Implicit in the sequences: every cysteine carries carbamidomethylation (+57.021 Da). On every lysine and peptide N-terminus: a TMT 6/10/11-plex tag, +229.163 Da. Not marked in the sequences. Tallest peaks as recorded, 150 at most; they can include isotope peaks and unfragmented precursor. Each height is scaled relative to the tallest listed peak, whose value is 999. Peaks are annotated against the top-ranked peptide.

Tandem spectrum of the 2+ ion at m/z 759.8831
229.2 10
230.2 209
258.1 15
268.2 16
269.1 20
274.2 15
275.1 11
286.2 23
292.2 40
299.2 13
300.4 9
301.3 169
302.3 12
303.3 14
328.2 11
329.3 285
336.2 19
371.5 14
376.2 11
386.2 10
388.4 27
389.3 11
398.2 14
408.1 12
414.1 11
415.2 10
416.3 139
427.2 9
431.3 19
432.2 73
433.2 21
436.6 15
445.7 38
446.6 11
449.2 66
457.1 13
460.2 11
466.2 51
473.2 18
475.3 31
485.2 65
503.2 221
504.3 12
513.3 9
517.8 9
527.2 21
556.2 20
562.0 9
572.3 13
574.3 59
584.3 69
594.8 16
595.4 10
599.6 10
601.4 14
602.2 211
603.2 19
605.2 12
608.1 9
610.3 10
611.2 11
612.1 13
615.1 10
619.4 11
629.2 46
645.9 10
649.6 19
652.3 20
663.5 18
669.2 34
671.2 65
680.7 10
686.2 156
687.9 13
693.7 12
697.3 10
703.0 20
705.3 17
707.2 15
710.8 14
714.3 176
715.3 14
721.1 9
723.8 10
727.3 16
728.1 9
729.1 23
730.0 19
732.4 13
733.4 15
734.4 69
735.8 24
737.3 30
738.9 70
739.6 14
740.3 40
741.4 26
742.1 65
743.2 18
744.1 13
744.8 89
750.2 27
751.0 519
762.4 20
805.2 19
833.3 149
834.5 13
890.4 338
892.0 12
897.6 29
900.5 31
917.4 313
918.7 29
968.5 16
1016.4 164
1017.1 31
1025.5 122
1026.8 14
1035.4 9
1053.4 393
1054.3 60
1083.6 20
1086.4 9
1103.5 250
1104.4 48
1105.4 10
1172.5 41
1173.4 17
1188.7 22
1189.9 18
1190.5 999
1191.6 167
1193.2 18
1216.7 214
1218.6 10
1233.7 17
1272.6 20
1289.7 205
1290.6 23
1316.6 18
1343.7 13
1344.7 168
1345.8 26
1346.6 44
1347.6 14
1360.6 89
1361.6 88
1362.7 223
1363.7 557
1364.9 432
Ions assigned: 286.2 -> y2-NH3; 301.3 -> a1; 329.3 -> b1; 388.4 -> a2; 416.3 -> b2; 449.2 -> y3-NH3; 466.2 -> y3; 475.3 -> a3; 485.2 -> b3-H2O; 503.2 -> b3; 504.3 -> b3 M+1; 574.3 -> a4; 584.3 -> b4-H2O; 602.2 -> b4; 603.2 -> b4 M+1; 629.2 -> y4; 669.2 -> y5-NH3; 686.2 -> y5; 734.4 -> a5; 740.3 -> y6-NH3; 751.0 -> precursor-H2O++; 762.4 -> b5; 833.3 -> b6; 834.5 -> b6 M+1; 890.4 -> b7; 900.5 -> y7-NH3; 917.4 -> y7; 1016.4 -> y8; 1025.5 -> a8; 1053.4 -> b8; 1054.3 -> b8 M+1; 1103.5 -> y9; 1104.4 -> y9 M+1; 1172.5 -> y10-H2O; 1173.4 -> y10-H2O M+1; 1188.7 -> a9; 1190.5 -> y10; 1191.6 -> y10 M+1; 1216.7 -> b9; 1344.7 -> b10; 1345.8 -> b10 M+1
Peptide matches:
#1 VSSVCAGYYQR | 99%
Chemical formula: C63[13C]4H104N17[15N]O20S
Matched intensity: 60%
Bond coverage: 10 of 10
From protein: Exosome complex exonuclease RRP4 (PAPYR_5667, A0ABQ8UGW2)
Protein positions: 33-43
Taxon: Paratrimastix pyriformis
Precursor neutral mass: 1517.752 Da
Residues whose order the peaks leave open: none

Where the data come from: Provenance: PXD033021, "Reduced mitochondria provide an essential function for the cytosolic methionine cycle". The biological material was derived from Paratrimastix pyriformis. Conditions of this sample: material: cells; tmt channels: differential centrifugation subcellular fractions (LOPIT). Digestion of the proteins employed trypsin. Run on Orbitrap Fusion, fragmented with CID. MS2 resolution: low (0.5 m/z tolerance).